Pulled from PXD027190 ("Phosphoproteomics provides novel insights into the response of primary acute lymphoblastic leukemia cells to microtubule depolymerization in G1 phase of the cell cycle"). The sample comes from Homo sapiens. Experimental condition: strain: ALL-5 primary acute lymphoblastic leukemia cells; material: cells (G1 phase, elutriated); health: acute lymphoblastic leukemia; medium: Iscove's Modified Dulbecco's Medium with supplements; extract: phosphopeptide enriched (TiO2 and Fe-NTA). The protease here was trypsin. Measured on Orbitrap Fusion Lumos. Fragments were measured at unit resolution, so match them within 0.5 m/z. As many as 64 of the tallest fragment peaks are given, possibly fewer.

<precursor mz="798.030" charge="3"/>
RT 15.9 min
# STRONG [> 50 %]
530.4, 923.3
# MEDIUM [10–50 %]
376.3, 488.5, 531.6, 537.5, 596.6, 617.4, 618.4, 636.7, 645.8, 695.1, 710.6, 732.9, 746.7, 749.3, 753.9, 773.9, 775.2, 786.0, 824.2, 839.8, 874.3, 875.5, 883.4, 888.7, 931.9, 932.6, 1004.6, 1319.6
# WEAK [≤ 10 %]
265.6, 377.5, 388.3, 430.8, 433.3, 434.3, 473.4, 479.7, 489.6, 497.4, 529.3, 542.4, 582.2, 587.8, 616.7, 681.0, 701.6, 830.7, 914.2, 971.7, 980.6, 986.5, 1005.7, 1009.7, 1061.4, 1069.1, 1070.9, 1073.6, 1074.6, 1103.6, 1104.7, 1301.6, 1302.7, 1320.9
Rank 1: (+229.16)-SRS(+79.97)TC(+57.02)GDSEVEEESPGK(+229.16) (tentative, 55%); else (+229.16)-S(+79.97)RSTC(+57.02)GDSEVEEESPGK(+229.16) (speculative, 35%); else (+229.16)-SRST(+79.97)C(+57.02)GDSEVEEESPGK(+229.16) (speculative, 10%)
These differ only in where the modification sits.
Taxon: Homo sapiens; Neutral mass: 2391.068 Da
Marked peaks under the best match:
m/z 376.3: y1
m/z 433.3: y2
m/z 530.4: y3
m/z 617.4: y4
m/z 875.5: y6
m/z 1004.6: y7
m/z 1103.6: y8
m/z 1319.6: y10
m/z 746.7: y12^2
m/z 473.4: b2
m/z 479.7: b6^2
m/z 1073.6: b7
m/z 537.5: b7^2
m/z 695.1: b10^2
m/z 824.2: b12^2
m/z 888.7: b13^2
m/z 980.6: b15^2
m/z 986.5: y7-H2O
m/z 1301.6: y10-H2O
m/z 542.4: b3-H3PO4
m/z 430.8: b6-H3PO4^2
m/z 488.5: b7-H3PO4^2
m/z 596.6: b9-H3PO4^2
m/z 710.6: b11-H3PO4^2
m/z 775.2: b12-H3PO4^2
m/z 839.8: b13-H3PO4^2
m/z 434.3: y2 13C
m/z 618.4: y4 13C
m/z 1005.7: y7 13C
m/z 1074.6: b7 13C
m/z 1104.7: y8 13C
m/z 1302.7: y10-H2O 13C